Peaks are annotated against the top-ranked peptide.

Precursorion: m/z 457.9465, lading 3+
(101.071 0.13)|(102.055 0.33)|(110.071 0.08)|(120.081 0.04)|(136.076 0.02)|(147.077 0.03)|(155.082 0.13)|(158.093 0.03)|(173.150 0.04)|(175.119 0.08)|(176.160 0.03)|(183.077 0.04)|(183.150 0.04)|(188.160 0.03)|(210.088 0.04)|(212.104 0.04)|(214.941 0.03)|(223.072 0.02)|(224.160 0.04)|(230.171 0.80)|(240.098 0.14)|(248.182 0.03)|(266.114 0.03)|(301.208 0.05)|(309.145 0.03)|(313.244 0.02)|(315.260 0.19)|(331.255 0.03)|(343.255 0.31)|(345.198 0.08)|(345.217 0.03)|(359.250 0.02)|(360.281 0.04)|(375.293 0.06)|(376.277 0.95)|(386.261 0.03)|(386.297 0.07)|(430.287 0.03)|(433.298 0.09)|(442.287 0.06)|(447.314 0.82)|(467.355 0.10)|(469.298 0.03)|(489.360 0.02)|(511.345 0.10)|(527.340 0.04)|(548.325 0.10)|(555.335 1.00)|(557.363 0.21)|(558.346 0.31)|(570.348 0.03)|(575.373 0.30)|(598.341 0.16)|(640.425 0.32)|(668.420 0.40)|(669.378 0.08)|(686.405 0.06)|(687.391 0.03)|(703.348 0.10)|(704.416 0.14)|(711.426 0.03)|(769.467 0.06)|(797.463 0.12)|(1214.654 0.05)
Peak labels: [(376.277, "y1"), (447.314, "y2"), (224.160, "y2^2+"), (575.373, "y3"), (704.416, "y4"), (343.255, "b1"), (555.335, "b3"), (668.420, "b4"), (797.463, "b5"), (359.250, "y1-NH3"), (557.363, "y3-H2O"), (558.346, "y3-NH3"), (686.405, "y4-H2O"), (687.391, "y4-NH3"), (315.260, "a1"), (430.287, "a2"), (527.340, "a3"), (640.425, "a4"), (769.467, "a5"), (101.071, "immonium Q"), (102.055, "immonium E"), (230.171, "intact tag")]
Candidate: (tmt)-LDPLEQAK(tmt) [0.99]
PTMs: a TMT 6/10/11-plex tag on the N-terminus and a TMT 6/10/11-plex tag on K8
Explained intensity: 74%
Cleavages seen: 6 of 7
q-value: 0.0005
Measured neutral mass: 1370.818 Da
Order taken from the database: D2-P3

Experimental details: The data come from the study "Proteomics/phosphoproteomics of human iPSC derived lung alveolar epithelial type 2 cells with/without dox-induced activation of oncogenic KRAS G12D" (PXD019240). This sample is of Homo sapiens origin. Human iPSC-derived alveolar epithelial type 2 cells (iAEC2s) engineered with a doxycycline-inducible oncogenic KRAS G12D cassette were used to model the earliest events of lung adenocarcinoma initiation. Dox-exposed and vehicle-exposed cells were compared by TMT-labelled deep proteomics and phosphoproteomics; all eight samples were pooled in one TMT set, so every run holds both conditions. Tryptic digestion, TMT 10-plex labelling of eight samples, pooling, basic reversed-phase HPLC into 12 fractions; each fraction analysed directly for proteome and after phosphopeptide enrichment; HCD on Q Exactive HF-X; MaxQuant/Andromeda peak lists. The protease here was trypsin. Mass spectrometer used: Q Exactive HF-X. The peak lists were processed by MaxQuant, which moves fragments of known charge to their 1+ m/z.